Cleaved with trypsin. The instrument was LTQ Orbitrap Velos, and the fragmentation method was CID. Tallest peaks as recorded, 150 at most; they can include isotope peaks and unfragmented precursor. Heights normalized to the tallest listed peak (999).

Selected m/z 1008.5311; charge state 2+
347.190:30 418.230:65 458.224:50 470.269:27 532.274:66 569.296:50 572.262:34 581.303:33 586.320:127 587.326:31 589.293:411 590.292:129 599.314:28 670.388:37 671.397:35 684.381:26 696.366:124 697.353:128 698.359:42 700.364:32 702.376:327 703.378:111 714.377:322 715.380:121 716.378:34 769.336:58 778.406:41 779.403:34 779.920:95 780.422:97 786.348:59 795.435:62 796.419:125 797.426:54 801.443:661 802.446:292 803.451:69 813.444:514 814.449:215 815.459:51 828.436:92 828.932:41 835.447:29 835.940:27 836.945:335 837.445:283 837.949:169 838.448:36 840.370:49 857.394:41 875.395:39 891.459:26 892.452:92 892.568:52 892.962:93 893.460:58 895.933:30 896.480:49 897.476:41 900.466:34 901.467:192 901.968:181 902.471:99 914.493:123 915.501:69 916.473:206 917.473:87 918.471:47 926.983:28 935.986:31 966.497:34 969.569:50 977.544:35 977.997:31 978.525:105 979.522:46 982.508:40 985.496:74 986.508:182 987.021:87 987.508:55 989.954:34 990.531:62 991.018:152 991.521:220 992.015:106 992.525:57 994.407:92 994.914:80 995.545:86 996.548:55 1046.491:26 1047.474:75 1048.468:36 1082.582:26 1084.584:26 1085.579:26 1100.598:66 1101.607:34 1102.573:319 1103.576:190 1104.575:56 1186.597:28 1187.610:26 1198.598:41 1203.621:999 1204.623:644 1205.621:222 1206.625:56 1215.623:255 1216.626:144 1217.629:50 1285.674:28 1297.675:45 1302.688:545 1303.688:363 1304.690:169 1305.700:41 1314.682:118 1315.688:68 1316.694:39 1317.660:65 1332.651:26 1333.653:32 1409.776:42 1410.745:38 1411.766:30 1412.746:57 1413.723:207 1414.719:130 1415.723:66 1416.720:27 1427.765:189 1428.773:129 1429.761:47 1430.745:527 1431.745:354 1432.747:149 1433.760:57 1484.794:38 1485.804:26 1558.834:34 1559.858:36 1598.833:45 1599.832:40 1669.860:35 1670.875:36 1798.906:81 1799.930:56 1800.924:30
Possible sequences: {"TLENKQVTVSDVLGNAEAK": "confident"}
Modified residues: none; Chemical formula: C85H146N24O32
Peak identities: y3 347.190, y4 418.230, b4 458.224, int. NKQV 470.269, y5 532.274, b5-NH3 569.296, y6-NH3 572.262, b5 586.320, b5 isotope 587.326, y6 589.293, y6 isotope 590.292, b11-H2O++ 599.314, b6-H2O 696.366, b6-NH3 697.353, b6-NH3 isotope 698.359, y7 702.376, y7 isotope 703.378, b6 714.377, b6 isotope 715.380, b6 2nd isotope 716.378, y15++ 779.920, y15++ isotope 780.422, b7-H2O 795.435, b7-NH3 796.419, b7-NH3 isotope 797.426, y8 801.443, y8 isotope 802.446, y8 2nd isotope 803.451, b7 813.444, b7 isotope 814.449, b7 2nd isotope 815.459, y16-NH3++ 828.436, y16-NH3++ isotope 828.932, b16++ 835.447, y16++ 836.945, y16++ isotope 837.445, y16++ 2nd isotope 837.949, y16++ 3rd isotope 838.448, b17-NH3++ 891.459, y17-H2O++ 892.452, b8-H2O 896.480, b8-H2O isotope 897.476, y17++ 901.467, y17++ isotope 901.968, y17++ 2nd isotope 902.471, b8 914.493, b8 isotope 915.501, y9 916.473, y9 isotope 917.473, y9 2nd isotope 918.471, y10-H2O 985.496, b9-H2O 995.545, b9-H2O isotope 996.548, b10-H2O 1082.582, b10 1100.598, b10 isotope 1101.607, y11 1102.573, y11 isotope 1103.576, y11 2nd isotope 1104.575, y12-NH3 1186.597, y12-NH3 isotope 1187.610, b11-NH3 1198.598, y12 1203.621, y12 isotope 1204.623, y12 2nd isotope 1205.621, y12 3rd isotope 1206.625, b11 1215.623, b11 isotope 1216.626, b11 2nd isotope 1217.629, y13-NH3 1285.674, b12-NH3 1297.675, y13 1302.688, y13 isotope 1303.688, y13 2nd isotope 1304.690, y13 3rd isotope 1305.700, b12 1314.682, b12 isotope 1315.688, b12 2nd isotope 1316.694, b13-H2O 1409.776, b13-NH3 1410.745, y14-H2O 1412.746, y14-NH3 1413.723, y14-NH3 isotope 1414.719, y14-NH3 2nd isotope 1415.723, y14-NH3 3rd isotope 1416.720, b13 1427.765, b13 isotope 1428.773, y14 1430.745, y14 isotope 1431.745, y14 2nd isotope 1432.747, y14 3rd isotope 1433.760, b14 1484.794, b14 isotope 1485.804, y15 1558.834, b15 1598.833, b15 isotope 1599.832, b16 1669.860, b16 isotope 1670.875, b17 1798.906